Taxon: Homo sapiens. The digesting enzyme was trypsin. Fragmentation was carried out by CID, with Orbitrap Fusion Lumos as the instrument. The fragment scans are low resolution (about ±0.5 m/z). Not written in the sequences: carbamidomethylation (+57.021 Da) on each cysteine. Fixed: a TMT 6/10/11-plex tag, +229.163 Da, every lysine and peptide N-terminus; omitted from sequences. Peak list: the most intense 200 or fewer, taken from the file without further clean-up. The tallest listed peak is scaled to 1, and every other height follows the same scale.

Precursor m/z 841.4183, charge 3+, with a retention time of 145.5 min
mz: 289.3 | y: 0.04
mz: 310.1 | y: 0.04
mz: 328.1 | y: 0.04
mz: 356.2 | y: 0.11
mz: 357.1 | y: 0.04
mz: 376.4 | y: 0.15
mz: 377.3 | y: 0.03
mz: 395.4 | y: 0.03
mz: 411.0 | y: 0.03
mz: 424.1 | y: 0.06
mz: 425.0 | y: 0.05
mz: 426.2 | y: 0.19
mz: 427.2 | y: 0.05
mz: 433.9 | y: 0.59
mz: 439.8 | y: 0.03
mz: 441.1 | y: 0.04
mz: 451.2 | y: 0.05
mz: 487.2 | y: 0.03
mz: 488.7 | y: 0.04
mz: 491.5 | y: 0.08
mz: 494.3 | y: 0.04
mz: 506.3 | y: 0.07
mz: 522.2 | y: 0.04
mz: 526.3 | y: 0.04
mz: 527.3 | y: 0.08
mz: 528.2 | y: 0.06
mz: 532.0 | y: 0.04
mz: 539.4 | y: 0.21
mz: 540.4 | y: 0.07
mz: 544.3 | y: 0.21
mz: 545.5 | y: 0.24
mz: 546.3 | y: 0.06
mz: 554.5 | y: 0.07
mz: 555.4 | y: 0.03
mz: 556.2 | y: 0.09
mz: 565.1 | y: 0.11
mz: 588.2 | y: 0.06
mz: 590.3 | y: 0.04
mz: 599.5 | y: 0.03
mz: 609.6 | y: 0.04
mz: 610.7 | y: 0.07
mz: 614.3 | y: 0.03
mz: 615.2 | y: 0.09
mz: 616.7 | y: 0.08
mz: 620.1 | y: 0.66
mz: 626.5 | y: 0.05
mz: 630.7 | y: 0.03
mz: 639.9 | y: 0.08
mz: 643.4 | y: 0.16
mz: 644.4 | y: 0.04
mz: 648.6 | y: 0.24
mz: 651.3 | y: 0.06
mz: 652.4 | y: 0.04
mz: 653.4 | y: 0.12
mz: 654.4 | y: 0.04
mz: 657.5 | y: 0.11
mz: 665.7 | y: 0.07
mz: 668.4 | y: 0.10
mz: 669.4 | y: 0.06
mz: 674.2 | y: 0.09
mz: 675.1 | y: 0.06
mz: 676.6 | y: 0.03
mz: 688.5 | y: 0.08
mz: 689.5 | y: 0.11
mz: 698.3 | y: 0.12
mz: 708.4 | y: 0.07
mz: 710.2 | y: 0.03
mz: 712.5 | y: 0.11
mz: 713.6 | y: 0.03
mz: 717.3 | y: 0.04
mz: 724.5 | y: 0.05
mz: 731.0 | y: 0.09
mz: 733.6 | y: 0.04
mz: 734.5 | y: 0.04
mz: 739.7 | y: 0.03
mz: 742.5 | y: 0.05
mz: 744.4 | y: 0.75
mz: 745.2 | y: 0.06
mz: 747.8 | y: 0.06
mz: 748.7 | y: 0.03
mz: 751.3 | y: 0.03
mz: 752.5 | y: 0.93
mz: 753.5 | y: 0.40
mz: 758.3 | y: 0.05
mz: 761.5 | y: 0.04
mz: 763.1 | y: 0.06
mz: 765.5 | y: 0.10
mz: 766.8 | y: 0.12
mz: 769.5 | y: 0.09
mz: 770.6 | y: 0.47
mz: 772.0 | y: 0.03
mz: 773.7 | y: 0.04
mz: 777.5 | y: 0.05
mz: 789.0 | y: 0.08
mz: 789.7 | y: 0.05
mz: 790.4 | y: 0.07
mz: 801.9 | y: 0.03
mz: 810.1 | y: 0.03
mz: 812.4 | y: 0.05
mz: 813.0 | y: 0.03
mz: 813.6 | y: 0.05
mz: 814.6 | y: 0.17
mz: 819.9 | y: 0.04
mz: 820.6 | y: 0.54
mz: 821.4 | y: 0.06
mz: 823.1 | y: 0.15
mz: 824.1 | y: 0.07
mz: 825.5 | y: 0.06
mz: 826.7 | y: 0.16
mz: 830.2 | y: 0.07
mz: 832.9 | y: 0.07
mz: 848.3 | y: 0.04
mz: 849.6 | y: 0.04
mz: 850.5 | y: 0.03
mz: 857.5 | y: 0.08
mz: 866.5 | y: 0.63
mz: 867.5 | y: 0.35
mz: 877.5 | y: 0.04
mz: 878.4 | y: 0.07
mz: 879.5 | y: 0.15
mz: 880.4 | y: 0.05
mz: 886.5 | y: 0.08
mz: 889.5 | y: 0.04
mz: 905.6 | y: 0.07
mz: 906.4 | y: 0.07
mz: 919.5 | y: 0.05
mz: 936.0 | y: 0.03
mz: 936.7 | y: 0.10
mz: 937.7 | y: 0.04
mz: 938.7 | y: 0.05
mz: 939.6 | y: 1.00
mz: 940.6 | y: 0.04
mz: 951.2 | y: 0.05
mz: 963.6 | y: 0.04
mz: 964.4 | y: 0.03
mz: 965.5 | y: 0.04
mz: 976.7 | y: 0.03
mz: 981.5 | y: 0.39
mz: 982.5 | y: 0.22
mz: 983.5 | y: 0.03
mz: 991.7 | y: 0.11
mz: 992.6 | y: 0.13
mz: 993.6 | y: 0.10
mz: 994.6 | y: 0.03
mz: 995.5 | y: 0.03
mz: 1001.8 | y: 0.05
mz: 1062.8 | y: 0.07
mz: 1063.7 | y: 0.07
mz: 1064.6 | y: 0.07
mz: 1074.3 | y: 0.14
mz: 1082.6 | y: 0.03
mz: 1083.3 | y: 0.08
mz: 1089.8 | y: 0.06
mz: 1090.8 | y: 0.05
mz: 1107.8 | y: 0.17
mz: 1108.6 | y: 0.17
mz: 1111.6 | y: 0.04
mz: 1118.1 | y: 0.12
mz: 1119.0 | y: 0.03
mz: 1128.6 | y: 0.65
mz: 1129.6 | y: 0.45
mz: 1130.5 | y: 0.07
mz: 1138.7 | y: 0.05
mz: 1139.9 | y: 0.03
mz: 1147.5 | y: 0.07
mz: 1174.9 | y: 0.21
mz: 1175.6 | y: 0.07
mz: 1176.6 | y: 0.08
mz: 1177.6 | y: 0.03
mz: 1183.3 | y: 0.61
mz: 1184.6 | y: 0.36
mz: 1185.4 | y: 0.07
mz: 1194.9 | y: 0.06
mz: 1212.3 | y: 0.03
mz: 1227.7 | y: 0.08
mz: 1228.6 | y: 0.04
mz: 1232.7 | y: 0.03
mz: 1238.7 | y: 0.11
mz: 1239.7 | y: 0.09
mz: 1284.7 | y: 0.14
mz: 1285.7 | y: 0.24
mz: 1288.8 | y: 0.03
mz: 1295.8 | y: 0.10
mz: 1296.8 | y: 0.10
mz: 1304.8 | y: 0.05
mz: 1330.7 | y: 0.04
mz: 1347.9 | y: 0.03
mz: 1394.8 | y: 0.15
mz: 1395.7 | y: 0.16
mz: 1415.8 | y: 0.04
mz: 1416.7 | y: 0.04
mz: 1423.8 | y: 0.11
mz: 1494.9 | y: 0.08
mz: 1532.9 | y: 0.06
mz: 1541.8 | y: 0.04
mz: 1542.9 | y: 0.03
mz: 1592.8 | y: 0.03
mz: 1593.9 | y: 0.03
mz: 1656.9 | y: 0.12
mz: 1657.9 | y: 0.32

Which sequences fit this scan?
YIM(ox)VPSGNMGVFDPTEIHNR
Match confidence: firm

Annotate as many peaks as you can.
b4 = 752.5; b9++ = 620.1; y9 = 1128.6; y7 = 866.5; y7++ = 433.9; y9 M+1 = 1129.6; b4 M+1 = 753.5; y8 = 981.5; y7 M+1 = 867.5; b10++ = 648.6; y8 M+1 = 982.5; b19++ = 1174.9; y4 = 539.4; y3 = 426.2; b18-H2O++ = 1108.6; b11 M+1 = 1395.7; b11 = 1394.8; y11 = 1284.7; b16++ = 992.6; b3 = 653.4; b13 = 1656.9; b9 = 1238.7; y9++ = 565.1; y5 = 668.4; b10 M+1 = 1296.8; y13++ = 765.5; b10 = 1295.8; b9 M+1 = 1239.7; y6 = 769.5; y10 = 1227.7; b2 = 506.3; y4 M+1 = 540.4; y3 M+1 = 427.2; y10 M+1 = 1228.6; b12 = 1541.8; y2 = 289.3; b3 M+1 = 654.4; b12 M+1 = 1542.9

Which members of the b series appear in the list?
b2, b3, b4, b9, b10, b11, b12, b13, b16 and b19.